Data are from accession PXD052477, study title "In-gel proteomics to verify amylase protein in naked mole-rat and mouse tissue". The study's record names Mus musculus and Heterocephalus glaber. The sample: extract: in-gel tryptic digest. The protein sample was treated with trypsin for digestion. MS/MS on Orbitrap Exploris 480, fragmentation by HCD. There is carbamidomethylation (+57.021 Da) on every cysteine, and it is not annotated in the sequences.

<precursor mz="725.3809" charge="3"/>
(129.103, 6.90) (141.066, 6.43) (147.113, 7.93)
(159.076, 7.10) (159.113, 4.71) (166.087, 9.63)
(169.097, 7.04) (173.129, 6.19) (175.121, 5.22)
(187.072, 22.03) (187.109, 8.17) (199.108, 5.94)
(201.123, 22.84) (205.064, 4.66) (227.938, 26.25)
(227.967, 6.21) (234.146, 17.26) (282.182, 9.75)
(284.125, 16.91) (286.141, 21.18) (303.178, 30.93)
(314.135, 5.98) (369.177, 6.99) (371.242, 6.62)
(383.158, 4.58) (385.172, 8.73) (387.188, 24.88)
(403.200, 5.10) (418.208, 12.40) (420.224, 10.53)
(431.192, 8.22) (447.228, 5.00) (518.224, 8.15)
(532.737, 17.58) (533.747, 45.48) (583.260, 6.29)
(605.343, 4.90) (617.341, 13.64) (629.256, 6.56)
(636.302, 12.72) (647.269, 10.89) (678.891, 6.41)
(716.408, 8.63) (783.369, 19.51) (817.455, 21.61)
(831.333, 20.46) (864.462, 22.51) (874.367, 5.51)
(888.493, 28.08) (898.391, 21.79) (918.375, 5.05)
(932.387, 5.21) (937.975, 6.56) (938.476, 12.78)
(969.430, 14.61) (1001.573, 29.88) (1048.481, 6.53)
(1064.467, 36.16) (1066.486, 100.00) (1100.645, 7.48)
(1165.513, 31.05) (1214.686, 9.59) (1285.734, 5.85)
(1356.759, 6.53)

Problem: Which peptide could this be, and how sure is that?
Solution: {"ISVM[Oxidation]GGEQAANVLATVAKDQR": "99%"}

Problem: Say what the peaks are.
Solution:
- 303.178: y2
- 1001.573: y9
- 888.493: y8
- 201.123: b2
- 864.462: y17²⁺
- 817.455: y7
- 617.341: y5
- 938.476: y18²⁺ iso1
- 418.208: y3
- 282.182: b3-H2O
- 1214.686: y11
- 716.408: y6
- 1100.645: y10
- 937.975: y18²⁺
- 1356.759: y13
- 678.891: y13²⁺
- 173.129: a2
- 1285.734: y12
- 175.121: y1
- 447.228: b4